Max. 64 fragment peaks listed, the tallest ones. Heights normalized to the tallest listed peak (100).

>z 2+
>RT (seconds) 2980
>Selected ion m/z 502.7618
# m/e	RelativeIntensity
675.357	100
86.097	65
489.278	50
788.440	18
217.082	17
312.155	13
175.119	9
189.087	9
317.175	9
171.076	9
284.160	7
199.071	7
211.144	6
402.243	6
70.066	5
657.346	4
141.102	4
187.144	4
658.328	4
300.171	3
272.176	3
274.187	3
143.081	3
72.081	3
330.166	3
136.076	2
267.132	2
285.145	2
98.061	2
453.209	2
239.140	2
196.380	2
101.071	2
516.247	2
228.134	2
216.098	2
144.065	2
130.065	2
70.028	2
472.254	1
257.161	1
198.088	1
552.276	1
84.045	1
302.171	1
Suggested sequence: TDIWSLNR
How sure: weak, 55%
Alternatives: TDISWLNR - very weak, 20%; something unlisted - very weak, 25%
These differ by one swap of neighbours.
Precursor neutral mass: 1003.509 Da
Assigned peaks, taking the likeliest candidate:
immonium L/I: 86.097
y1: 175.119
a2: 189.087
b2-H2O: 199.071
b2: 217.082
int(LN): 228.134
int(IW-CO): 272.176
int(IW): 300.171
a3: 302.171
b3-H2O: 312.155
b3: 330.166
y3: 402.243
y4-NH3: 472.254
y4: 489.278
b4: 516.247
y5-H2O: 657.346
y5-NH3: 658.328
y5: 675.357
y6: 788.440

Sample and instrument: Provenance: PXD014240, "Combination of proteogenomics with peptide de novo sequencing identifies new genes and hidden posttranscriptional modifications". Source organism: Sordaria macrospora. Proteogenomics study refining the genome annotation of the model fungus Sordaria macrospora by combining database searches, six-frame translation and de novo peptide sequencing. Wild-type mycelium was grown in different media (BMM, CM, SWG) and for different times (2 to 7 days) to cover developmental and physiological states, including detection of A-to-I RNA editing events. Experimental condition: strain: R19027 (wild type); genotype: wild type; genome: PRJNA391581; material: mycelium; time: 7 days; medium: BMM liquid medium; method: trypsin digestion, pH 8. For digestion, trypsin was used.